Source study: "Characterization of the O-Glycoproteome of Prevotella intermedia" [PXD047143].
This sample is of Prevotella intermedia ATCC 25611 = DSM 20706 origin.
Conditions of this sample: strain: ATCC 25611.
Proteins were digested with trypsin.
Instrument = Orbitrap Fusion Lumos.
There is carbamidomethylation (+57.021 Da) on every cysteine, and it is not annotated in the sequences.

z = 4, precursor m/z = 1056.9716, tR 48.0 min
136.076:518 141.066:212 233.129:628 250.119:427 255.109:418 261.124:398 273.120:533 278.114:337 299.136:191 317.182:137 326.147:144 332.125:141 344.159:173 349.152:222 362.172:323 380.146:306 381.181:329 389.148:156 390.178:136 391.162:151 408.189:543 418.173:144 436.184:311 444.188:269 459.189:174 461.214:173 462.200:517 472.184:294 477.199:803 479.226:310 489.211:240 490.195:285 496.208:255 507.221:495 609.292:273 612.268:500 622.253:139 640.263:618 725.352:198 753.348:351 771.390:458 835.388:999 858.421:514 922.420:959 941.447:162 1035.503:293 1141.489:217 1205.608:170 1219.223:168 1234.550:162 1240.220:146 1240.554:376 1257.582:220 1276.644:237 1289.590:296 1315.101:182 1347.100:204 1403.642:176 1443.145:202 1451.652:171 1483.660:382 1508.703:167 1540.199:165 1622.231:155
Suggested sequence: GTNYAPYTDYICLDGWQYYHNHTDAGLISPELDM[Oxidation]SK, very likely, 90%
Modified residues: oxidation on M34; Formula: C188H266N46O62S2; Theoretical neutral mass: 4223.8517 Da; Precursor mass error: +1.3 ppm; Share of listed intensity explained: 79%; Bonds covered: 16 of 35; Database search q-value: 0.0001; Observed mass: 4223.857 Da; Order taken from the database: G1-N3, P6-Y10, G15-D24, G26-L27, P30-E31, M34-K36
Fragment annotation: 381.181 y(3); 496.208 y(4); 609.292 y(5); 835.388 y(7); 922.420 y(8); 1035.503 y(9); 1205.608 y(11); 1276.644 y(12); 1289.590 y(22)²⁺; 1347.100 y(23)²⁺; 1403.642 y(24)²⁺; 1483.660 y(25)²⁺; 1540.199 y(26)²⁺; 1240.220 y(31)³⁺; 273.120 b(3); 436.184 b(4); 507.221 b(5); 317.182 y(3)-CH4SO; 771.390 y(7)-CH4SO; 858.421 y(8)-CH4SO; 1257.582 y(22)-CH4SO²⁺; 1315.101 y(23)-CH4SO²⁺; 1451.652 y(25)-CH4SO²⁺; 141.066 b(2)-H2O; 255.109 b(3)-H2O; 418.173 b(4)-H2O; 489.211 b(5)-H2O; 490.195 b(5)-NH3; 408.189 a(4); 479.226 a(5); 233.129 int(PY-CO); 250.119 int(NY-CO); 261.124 int(PY); 278.114 int(NY); 344.159 int(PYT-H2O); 349.152 int(NYA); 362.172 int(PYT); 380.146 int(YTD); 389.148 int(CLD); 477.199 int(PYTD); 640.263 int(PYTDY); 753.348 int(PYTDYI); 136.076 imm Y; 1240.554 y(31)³⁺ M+1